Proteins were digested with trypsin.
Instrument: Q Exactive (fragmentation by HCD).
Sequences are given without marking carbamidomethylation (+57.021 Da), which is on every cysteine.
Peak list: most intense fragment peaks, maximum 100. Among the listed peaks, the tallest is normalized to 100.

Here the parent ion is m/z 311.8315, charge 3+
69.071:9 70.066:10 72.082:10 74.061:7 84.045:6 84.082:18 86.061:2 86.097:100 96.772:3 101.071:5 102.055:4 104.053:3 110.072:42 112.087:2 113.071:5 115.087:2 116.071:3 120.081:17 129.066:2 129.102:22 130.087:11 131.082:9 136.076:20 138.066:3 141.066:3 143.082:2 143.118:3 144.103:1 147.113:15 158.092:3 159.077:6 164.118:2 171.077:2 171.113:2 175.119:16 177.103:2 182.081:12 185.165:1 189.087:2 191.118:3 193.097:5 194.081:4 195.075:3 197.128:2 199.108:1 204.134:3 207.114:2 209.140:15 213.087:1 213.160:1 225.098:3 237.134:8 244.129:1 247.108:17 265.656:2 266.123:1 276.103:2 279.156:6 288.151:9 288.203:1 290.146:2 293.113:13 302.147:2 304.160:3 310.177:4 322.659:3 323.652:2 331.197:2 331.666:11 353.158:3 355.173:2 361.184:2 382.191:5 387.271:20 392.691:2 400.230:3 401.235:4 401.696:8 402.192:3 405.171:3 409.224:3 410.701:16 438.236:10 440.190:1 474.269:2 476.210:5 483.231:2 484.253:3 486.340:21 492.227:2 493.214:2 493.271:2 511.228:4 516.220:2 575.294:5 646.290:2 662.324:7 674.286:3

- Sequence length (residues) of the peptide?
  Peptide length = 9 residues.

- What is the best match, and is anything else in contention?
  {"IGTSHGAYK": "almost certain, 99%"}

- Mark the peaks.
  m/z 74.061: y_1++
m/z 84.082: immonium K-NH3
m/z 86.097: immonium L/I
m/z 101.071: int GA-CO
m/z 110.072: immonium H
m/z 129.066: int GA
m/z 129.102: y_1-H2O
m/z 130.087: y_1-NH3
m/z 131.082: int GT-CO
m/z 136.076: immonium Y
m/z 141.066: int GT-H2O
m/z 143.118: a_2
m/z 147.113: y_1
m/z 159.077: int GT
m/z 171.077: int TS-H2O
m/z 171.113: b_2
m/z 189.087: int TS
m/z 225.098: int SH
m/z 266.123: int HGA
m/z 288.151: y_5++
m/z 310.177: y_2
m/z 322.659: y_6-H2O++
m/z 331.666: y_6++
m/z 353.158: int SHGA
m/z 382.191: y_7++
m/z 401.696: y_8-H2O++
m/z 402.192: y_8-NH3++
m/z 410.701: y_8++
m/z 438.236: y_4
m/z 575.294: y_5
m/z 662.324: y_6

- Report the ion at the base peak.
  You are looking at immonium L/I at m/z 86.097, which corresponds to the immonium ion of leucine or isoleucine.

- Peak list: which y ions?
  y1, y2, y4, y5, y6, y7 and y8.